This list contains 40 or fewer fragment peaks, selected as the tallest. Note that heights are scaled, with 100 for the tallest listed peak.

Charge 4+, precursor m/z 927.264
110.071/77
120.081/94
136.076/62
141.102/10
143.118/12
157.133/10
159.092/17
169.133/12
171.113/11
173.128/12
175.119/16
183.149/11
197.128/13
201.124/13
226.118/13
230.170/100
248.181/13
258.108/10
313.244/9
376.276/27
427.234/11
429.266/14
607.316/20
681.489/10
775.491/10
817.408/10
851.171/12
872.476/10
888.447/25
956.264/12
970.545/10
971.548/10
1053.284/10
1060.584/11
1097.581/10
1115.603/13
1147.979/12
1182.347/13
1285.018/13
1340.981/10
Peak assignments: {"tag ion": 230.170, "immonium Y": 136.076, "y1": 376.276, "b8 M+1": 971.548, "b8": 970.545, "y5": 775.491}
Assignment: [+229.1629]-SGDAPLTVNELGTAYVSATTGAVATALGLNALTK[+229.1629]
Estimated probability: 60%
Alternatives: none found
Precursor neutral mass: 3705.027 Da

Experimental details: The sample was prepared from Mus musculus. Experimental condition: strain: C57BL/6N; sex: male and female mixed in TMT set. The proteins underwent trypsin digestion. Spectra were recorded on Orbitrap Exploris 240 using HCD fragmentation.